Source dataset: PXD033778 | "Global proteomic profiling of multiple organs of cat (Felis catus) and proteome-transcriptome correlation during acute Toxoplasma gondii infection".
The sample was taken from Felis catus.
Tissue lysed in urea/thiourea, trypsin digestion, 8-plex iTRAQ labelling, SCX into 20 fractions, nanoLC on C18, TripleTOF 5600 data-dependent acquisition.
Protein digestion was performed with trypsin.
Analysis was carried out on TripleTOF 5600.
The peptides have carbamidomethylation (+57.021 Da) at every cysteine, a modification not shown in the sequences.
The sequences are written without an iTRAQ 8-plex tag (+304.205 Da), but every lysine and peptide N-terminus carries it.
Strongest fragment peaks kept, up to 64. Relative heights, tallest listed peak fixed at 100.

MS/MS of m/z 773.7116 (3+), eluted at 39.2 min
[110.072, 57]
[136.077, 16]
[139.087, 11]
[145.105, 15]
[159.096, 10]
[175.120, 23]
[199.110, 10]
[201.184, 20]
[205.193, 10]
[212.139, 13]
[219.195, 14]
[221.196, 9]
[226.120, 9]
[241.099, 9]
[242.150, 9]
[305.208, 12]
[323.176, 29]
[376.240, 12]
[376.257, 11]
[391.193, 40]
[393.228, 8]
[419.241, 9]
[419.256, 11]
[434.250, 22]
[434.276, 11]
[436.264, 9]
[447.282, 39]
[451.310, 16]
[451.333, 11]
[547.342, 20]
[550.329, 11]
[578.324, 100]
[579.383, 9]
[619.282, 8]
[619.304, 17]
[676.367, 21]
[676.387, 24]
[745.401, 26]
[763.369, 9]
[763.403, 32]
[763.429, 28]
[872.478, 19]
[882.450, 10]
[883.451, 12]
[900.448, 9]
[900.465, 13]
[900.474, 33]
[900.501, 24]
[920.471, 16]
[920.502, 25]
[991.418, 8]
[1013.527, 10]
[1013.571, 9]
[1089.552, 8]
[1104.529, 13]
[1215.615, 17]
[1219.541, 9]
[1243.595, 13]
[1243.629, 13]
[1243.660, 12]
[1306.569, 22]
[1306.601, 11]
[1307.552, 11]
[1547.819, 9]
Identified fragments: y1 +R at 175.120, y3 +SE at 391.193, y5 +LD at 619.304, y8 +QED at 991.418, y9 +L at 1104.529, y10 +D at 1219.541, y11 +S at 1306.569, b1 +E at 434.250, b2 +L at 547.342, b3 +E at 676.387, b4 +S at 763.403, b5 +H at 900.474, b6 +I at 1013.571, b8 +SD at 1215.615, b4-H2O at 745.401, b5-H2O at 882.450, a5 at 872.478, Imm-H at 110.072
Peptide matches:
  ELESHISDLQEDLDSER: 0.99
Chemical formula: C89[13C]7H155N26[15N]O39 | Precursor mass error: -2.2 ppm | Bond coverage: 12 of 16 | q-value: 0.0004 | Protein's organism: Felis catus | Order not fixed by the main ion series: Q10-D12, L13-D14, S15-E16